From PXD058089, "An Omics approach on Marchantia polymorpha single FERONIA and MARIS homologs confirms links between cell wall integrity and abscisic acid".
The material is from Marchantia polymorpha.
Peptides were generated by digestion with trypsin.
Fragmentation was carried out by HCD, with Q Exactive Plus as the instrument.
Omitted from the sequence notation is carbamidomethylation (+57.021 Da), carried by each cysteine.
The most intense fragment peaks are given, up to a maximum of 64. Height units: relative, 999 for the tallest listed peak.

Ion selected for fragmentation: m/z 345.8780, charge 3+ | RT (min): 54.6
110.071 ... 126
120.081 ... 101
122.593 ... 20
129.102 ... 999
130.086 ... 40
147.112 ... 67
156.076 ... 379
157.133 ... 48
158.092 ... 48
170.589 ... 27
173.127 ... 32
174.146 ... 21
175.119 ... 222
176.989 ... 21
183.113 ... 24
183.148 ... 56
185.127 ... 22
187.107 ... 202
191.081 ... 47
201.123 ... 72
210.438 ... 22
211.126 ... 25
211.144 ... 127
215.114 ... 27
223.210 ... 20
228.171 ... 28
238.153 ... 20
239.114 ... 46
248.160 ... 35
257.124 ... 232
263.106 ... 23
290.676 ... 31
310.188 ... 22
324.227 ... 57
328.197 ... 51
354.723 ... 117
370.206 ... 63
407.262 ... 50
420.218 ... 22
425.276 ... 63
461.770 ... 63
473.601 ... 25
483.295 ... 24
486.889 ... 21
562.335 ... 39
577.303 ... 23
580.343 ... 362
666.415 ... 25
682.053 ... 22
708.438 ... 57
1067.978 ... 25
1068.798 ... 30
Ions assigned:
156.08 → y1 +H
257.12 → y2 +T
370.21 → y3 +I
483.30 → y4 +L
580.34 → y5 +P
290.68 → y5 2+
708.44 → y6 +K
354.72 → y6 2+
461.77 → y8 2+ +DV
666.42 → b6
239.11 → y2-H2O
562.34 → y5-H2O
201.12 → a2
324.23 → int PLI
425.28 → int PLIT
110.07 → Imm-H
Proposed sequence: IDVKPLITH
P(correct): 99%
Mods: none; Chemical formula: C48H82N12O13; Intensity explained: 40%; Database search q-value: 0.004; Peptide ends: one end was not made by the enzyme